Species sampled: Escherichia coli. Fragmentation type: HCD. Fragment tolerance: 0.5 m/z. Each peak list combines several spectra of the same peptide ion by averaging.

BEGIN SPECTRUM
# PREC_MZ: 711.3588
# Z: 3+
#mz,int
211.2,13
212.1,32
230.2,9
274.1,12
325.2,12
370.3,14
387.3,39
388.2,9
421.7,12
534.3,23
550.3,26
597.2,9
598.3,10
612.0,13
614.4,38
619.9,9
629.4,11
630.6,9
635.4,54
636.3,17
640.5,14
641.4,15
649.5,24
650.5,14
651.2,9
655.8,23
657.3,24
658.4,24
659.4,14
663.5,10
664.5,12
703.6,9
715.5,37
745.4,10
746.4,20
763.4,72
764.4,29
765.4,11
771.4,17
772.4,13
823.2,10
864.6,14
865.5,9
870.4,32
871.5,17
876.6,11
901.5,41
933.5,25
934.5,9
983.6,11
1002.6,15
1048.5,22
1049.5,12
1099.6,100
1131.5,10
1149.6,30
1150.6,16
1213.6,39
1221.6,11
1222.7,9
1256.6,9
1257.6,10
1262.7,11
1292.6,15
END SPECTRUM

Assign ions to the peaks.
387.3 -> y3 +PDR | 534.3 -> y4 +F | 635.4 -> y5 +T | 763.4 -> y6 +Q | 876.6 -> y7 +I | 933.5 -> y8 +G | 1048.5 -> y9 +D | 1149.6 -> y10 +T | 1262.7 -> y11 +L | 657.3 -> b6 | 771.4 -> b7 +N | 870.4 -> b8 +V | 983.6 -> b9 +L | 1256.6 -> b12 +TDG | 745.4 -> y6-H2O | 1131.5 -> y10-H2O | 619.9 -> b12-H2O(2+) | 864.6 -> b16-H2O(2+) | 388.2 -> y3 M+1 | 636.3 -> y5 M+1 | 764.4 -> y6 M+1 | 871.5 -> b8 M+1 | 934.5 -> y8 M+1 | 1049.5 -> y9 M+1 | 1150.6 -> y10 M+1

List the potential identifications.
VNDAKENVLTDGIQTFPDR, 99%

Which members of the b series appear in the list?
b6, b7, b8, b9 and b12.